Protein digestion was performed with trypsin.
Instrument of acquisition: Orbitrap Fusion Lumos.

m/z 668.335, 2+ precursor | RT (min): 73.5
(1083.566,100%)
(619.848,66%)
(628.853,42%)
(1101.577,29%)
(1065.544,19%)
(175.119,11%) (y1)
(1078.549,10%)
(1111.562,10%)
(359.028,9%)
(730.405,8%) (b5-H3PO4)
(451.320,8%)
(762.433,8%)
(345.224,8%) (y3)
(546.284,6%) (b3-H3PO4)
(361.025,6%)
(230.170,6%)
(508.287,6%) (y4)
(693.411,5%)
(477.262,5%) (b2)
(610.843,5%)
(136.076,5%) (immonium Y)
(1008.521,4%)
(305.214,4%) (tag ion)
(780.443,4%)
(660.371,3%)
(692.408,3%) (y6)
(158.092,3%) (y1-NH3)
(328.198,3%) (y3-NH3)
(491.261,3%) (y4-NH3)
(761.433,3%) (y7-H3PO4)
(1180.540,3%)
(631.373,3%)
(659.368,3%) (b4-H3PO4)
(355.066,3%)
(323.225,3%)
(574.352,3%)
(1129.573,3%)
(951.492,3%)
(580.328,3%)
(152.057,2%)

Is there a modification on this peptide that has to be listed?
Yes, a TMTpro tag on the N-terminus and phosphorylation on S3.

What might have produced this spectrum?
(tmtpro)-GDS(ph)LAYGLR, 99%

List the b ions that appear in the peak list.
b2.